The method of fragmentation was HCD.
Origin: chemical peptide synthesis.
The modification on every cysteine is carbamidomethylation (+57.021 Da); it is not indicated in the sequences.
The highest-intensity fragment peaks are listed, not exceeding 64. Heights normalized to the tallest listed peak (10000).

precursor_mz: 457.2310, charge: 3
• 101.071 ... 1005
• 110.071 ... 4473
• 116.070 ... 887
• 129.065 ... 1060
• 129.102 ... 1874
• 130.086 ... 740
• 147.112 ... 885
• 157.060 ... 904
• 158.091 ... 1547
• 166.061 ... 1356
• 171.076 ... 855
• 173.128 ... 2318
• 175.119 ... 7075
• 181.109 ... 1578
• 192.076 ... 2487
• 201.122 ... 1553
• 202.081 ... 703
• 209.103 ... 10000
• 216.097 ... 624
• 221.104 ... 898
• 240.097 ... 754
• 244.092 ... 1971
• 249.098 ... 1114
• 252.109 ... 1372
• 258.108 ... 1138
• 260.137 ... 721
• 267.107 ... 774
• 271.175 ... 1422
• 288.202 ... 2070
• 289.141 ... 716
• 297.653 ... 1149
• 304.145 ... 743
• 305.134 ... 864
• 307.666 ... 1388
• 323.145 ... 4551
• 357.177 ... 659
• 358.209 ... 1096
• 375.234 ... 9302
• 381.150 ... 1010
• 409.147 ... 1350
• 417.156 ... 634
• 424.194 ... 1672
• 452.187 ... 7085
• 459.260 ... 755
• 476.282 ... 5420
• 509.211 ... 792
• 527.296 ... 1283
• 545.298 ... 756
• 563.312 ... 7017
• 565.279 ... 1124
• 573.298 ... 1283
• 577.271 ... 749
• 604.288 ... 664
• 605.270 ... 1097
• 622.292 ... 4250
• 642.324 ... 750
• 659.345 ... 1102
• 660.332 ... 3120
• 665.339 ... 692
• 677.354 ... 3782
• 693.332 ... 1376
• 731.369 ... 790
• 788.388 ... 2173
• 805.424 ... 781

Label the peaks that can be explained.
101.071 -> internal GA-28, 110.071 -> imm H, 129.065 -> internal GA, 158.091 -> y1-17, 173.128 -> internal SI-28, 175.119 -> y1, 181.109 -> a2, 201.122 -> internal SI, 202.081 -> internal NS, 209.103 -> b2, 216.097 -> internal NE-28, 244.092 -> internal NE, 252.109 -> internal HN, 271.175 -> y2-17, 288.202 -> y2, 305.134 -> b3-18, 323.145 -> b3, 357.177 -> internal NEL, 358.209 -> y3-17, 375.234 -> y3, 381.150 -> internal HNE, 424.194 -> a4, 452.187 -> b4, 459.260 -> y4-17, 476.282 -> y4, 545.298 -> y5-18, 563.312 -> y5, 604.288 -> b6-18, 605.270 -> b6-17, 622.292 -> b6, 659.345 -> y6-18, 660.332 -> y6-17, 665.339 -> a7, 677.354 -> y6, 693.332 -> b7, 731.369 -> y7-17, 788.388 -> y8-17

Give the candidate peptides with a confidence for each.
AHNELGANSTSIR
Confidence: 99%

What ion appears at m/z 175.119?
m/z 175.119 represents y1, namely the last residue (R), charge 1+.

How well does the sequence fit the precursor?
Theory gives m/z 457.2321; the error is then -2.5 ppm.